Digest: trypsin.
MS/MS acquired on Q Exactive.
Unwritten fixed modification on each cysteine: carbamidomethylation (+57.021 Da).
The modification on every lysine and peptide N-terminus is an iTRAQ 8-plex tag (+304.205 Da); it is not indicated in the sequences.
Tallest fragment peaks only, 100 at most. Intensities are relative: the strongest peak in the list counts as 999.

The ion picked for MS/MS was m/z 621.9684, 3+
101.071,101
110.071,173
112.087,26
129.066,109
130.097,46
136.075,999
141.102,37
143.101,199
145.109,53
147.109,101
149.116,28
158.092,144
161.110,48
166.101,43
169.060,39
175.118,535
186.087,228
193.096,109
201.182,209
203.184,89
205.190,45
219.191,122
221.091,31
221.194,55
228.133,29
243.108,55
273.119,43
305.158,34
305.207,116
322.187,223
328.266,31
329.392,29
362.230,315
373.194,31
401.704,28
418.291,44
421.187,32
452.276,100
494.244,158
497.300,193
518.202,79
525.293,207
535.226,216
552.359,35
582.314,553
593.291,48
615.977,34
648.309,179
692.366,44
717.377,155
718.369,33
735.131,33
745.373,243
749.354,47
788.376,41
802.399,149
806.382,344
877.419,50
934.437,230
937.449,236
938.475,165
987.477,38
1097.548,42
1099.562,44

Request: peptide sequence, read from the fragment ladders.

Precursor: m/z 621.9684; charge: 3+; neutral mass: 1862.883 Da.

y ions read from the C-terminal end; the starting point is water plus a proton (19.018):
y1 175.118: +156.100 = R
y3 421.187: +246.069 = maybe D + M; order not shown
y4 535.226: +114.039 = N
y5 648.309: +113.083 = L/I
y6 749.354: +101.045 = T
y7 806.382: +57.028 = G
y8 877.419: +71.037 = A
y9 934.437: +57.018 = G
Remaining mass between the last y ion and MH+: 929.45 = an unread stretch

Starting from a proton (1.007), the b series reads from the N-terminus:
b1 362.230: +361.223 = G with the terminal +304.21
b2 525.293: +163.063 = Y
b3 582.314: +57.021 = G
b4 745.373: +163.059 = Y
b5 802.399: +57.026 = G
b7 987.477: +185.078 = maybe A + N, or G + Q; order not shown

Between the cleavages of b 802.399 and y 934.437, by the precursor mass: 128.06 = Q

What the steps support is GYGYGQGAGTLN[gap 246.069]R; they leave the rest open. Read L as L or I.

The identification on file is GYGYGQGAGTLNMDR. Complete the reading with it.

Gap 246.069 -> MD (246.067)
The whole peptide comes to 1862.889 Da, against 1862.883 measured.

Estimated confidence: 99%
Fragment annotation:
* 101.071 = imm(Q)
* 112.087 = imm(R-NH3)
* 129.066 = internal GA
* 136.075 = imm(Y)
* 158.092 = y_1-NH3
* 175.118 = y_1
* 186.087 = internal GQ
* 193.096 = internal YG-CO
* 221.091 = internal YG
* 228.133 = internal LN
* 243.108 = internal GQG
* 273.119 = y_2-NH3
* 362.230 = b_1
* 421.187 = y_3
* 497.300 = a_2
* 518.202 = y_4-NH3
* 525.293 = b_2
* 535.226 = y_4
* 582.314 = b_3
* 648.309 = y_5
* 745.373 = b_4
* 749.354 = y_6
* 788.376 = y_7-H2O
* 802.399 = b_5
* 806.382 = y_7
* 877.419 = y_8
* 934.437 = y_9
* 987.477 = b_7